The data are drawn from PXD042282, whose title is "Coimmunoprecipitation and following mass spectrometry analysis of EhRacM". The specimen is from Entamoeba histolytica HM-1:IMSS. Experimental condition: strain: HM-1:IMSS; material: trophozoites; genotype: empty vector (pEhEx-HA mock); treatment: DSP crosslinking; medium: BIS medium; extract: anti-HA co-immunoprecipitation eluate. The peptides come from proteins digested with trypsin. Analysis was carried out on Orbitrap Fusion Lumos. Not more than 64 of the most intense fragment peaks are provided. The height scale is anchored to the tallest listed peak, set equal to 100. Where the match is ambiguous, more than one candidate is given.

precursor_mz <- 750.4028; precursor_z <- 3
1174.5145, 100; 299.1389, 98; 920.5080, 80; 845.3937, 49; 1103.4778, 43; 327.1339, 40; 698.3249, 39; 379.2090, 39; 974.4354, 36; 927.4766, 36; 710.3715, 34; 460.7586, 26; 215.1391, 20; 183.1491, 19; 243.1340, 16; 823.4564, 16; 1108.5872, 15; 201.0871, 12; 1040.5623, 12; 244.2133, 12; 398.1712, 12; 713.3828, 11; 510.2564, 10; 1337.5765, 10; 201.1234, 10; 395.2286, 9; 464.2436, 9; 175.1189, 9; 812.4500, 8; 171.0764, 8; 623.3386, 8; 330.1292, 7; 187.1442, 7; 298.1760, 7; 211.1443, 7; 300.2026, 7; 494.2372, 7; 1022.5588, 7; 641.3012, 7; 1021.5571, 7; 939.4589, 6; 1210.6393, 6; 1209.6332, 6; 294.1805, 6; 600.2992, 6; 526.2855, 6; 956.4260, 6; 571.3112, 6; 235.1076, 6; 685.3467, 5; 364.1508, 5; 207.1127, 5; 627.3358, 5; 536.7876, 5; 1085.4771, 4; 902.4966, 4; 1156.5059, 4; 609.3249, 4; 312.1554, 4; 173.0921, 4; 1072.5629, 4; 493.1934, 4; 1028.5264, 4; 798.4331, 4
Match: IENDKIVDITSTPISIDTFK
Reliability: 0.99
Not ruled out: none
Formula: C100H165N23O35
Precursor mass error: +1.2 ppm
Cleavages seen: 15 of 19
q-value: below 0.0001
Measured neutral mass: 2248.187 Da
Matched peaks: y_2 (294.1805) | y_3 (395.2286) | y_4 (510.2564) | y_5 (623.3386) | y_6 (710.3715) | y_7 (823.4564) | y_8 (920.5080) | y_8^2 (460.7586) | y_9 (1021.5571) | y_10 (1108.5872) | y_11 (1209.6332) | b_2 (243.1340) | b_5 (600.2992) | b_6 (713.3828) | b_7 (812.4500) | b_8 (927.4766) | b_8^2 (464.2436) | b_9 (1040.5623) | b_10^2 (571.3112) | y_8-H2O (902.4966) | b_9-H2O (1022.5588) | b_11-H2O (1210.6393) | a_2 (215.1391) | int. PIS (298.1760) | int. DTF (364.1508) | int. PISID (526.2855) | int. PISIDT (627.3358)
Further peaks fit a co-eluting peptide: YYAEEFGFDGFR, 2+, precursor 750.83. Ions: y_1 (175.1189) | b_2 (327.1339) | y_3 (379.2090) | b_3 (398.1712) | y_4 (494.2372) | y_5 (641.3012) | y_6 (698.3249) | y_7 (845.3937) | y_8 (974.4354) | y_9 (1103.4778) | y_10 (1174.5145) | y_11 (1337.5765)